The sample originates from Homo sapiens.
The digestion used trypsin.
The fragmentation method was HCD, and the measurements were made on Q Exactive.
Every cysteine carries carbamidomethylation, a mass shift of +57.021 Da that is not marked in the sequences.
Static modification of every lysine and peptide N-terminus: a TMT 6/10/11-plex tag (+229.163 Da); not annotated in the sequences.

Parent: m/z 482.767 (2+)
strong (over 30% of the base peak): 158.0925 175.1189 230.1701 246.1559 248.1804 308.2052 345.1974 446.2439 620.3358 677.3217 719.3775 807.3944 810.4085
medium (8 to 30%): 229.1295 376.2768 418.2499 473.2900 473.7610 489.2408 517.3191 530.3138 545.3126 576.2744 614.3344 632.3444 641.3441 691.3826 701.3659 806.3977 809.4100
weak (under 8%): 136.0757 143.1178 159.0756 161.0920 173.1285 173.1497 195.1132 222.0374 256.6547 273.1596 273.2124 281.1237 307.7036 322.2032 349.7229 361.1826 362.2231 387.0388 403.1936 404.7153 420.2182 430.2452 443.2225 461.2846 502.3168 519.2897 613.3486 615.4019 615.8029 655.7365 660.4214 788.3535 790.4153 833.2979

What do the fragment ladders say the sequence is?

Precursor neutral mass is 963.519 Da (m/z 482.767, charge state 2+).

The y-ion series, read from the C-terminus, with a start of 19.018 (water plus a proton):
y1 175.1189: +156.1011 = R
y2 246.1559: +71.0370 = A
y4 420.2182: +174.0623 = a gap consistent with S + S
y5 519.2897: +99.0715 = V
y6 620.3358: +101.0461 = T
From: last y ion; to: whole peptide (MH+); difference: 344.19 = a gap consistent with D, after taking off the terminal +229.16

The b series is read from the N-terminus and starts from a proton (1.007):
b1 345.1974: +344.1901 = a gap consistent with D, after taking off the terminal +229.16
b2 446.2439: +101.0465 = T
b3 545.3126: +99.0687 = V
b4 632.3444: +87.0318 = S
b5 719.3775: +87.0331 = S
b6 790.4153: +71.0378 = A
The whole peptide (MH+ - H2O) lies 156.10 above the last b ion, matching R

Putting the steps together: [344.1901]TVSSAR. This is not a full sequence.

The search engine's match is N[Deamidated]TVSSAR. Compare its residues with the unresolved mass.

[TMT6plex]-N[Deamidated] weighs 344.190, for the gap of 344.1901.
Its calculated mass is 963.519 Da, and the precursor gives 963.519.

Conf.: very strong, 99%
Peak labels: 175.12 y1 +R | 246.16 y2 +A | 420.22 y4 +SS | 519.29 y5 +V | 620.34 y6 +T | 345.20 b1 +N[Deamidated] | 446.24 b2 +T | 545.31 b3 +V | 632.34 b4 +S | 719.38 b5 +S | 790.42 b6 +A | 158.09 y1-NH3 | 229.13 y2-NH3 | 403.19 y4-NH3 | 614.33 b4-H2O | 701.37 b5-H2O | 418.25 a2 | 517.32 a3 | 691.38 a5 | 473.76 p-H2O++ | 159.08 SA internal | 230.17 cleaved tag